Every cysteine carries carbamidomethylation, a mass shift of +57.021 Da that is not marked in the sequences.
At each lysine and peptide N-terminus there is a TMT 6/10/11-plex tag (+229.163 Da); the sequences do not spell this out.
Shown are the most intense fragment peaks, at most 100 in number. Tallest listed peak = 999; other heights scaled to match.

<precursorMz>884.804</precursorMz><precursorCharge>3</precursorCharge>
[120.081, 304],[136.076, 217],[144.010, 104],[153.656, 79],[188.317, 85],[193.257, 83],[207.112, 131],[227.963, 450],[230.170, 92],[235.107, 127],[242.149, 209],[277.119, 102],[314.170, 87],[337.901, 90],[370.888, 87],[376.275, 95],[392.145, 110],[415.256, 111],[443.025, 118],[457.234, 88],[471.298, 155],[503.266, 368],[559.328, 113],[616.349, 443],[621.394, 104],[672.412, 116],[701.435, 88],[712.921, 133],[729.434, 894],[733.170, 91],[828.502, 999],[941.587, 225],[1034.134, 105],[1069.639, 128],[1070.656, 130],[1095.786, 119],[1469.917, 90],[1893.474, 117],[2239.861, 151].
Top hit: TGDLIVIQLGNAIEDFEQYATL
Confidence: 0.90
Calculated monoisotopic mass: 2651.3897 Da | Intensity explained: 62% | Cleavages seen: 6 of 21 | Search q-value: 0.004 | From protein: Vitellogenin-2 (Yp2, P02844) | Species: Drosophila melanogaster | Termini: one end was not made by the enzyme
Peak assignments: 503.266 = b3; 616.349 = b4; 729.434 = b5; 828.502 = b6; 941.587 = b7; 1069.639 = b8; 701.435 = a5; 207.112 = internal YA-CO; 235.107 = internal YA; 242.149 = internal IQ; 277.119 = internal FE; 314.170 = internal AIE; 392.145 = internal EDF; 120.081 = imm. F; 136.076 = imm. Y; 230.170 = cleaved tag

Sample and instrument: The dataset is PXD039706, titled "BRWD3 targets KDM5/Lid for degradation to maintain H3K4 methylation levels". The sample was taken from Drosophila melanogaster. The study asks how the Cul4-DDB1 substrate receptor BRWD3 controls H3K4 methylation in Drosophila. Anti-HA immunoprecipitates from embryos expressing BRWD3-HA and from Oregon-R control embryos (three biological replicates each) were TMT-labelled, pooled and analysed together to find BRWD3 interactors. Recorded for this sample: material: embryos; time: 18-24 h after egg laying; extract: anti-HA immunoprecipitation; mixed conditions: BRWD3-HA IP and Oregon-R control IP, 3 replicates each. Proteins were proteolysed with trypsin. Instrument = Orbitrap Fusion; fragmentation = HCD.